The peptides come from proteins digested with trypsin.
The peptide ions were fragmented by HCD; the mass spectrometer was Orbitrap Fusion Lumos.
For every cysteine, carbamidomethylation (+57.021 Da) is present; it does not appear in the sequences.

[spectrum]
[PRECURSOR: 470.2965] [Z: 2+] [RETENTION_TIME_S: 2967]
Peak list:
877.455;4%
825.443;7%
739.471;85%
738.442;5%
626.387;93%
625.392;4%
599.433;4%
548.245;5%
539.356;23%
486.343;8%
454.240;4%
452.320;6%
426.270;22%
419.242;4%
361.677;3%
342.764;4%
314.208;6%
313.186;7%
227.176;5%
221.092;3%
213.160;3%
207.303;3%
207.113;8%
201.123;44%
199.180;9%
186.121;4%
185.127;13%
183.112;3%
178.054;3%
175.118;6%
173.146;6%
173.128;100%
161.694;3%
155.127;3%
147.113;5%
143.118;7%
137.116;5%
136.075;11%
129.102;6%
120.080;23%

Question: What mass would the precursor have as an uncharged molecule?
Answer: 938.578 Da, i.e. (m/z − 1.00728) × 2.

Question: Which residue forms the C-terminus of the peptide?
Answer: Residue: arginine (R).

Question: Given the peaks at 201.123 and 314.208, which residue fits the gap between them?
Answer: Gap: 113.085 | Match: leucine or isoleucine (L/I) | Residue mass: 113.084

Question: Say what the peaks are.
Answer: 185.127 (y_1 +R[Label:13C(6)15N(4)]) | 313.186 (y_2 +Q) | 426.270 (y_3 +L) | 539.356 (y_4 +I) | 626.387 (y_5 +S) | 739.471 (y_6 +L) | 201.123 (b_2 +SL) | 314.208 (b_3 +L) | 183.112 (b_2-H2O) | 738.442 (b_7-NH3) | 173.128 (a_2) | 199.180 (int. LL-CO) | 227.176 (int. LL)

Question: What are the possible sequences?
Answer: SLLSILQR[Label:13C(6)15N(4)]
Match probability: 99%

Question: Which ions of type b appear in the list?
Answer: b2 and b3.

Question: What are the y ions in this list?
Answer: y1, y2, y3, y4, y5 and y6.

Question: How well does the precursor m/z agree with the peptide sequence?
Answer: Error in ppm: -0.4 (calculated m/z 470.2967).

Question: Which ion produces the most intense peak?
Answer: m/z 173.128, ion a_2, the first 2 residues (SL), charge 1+, minus CO.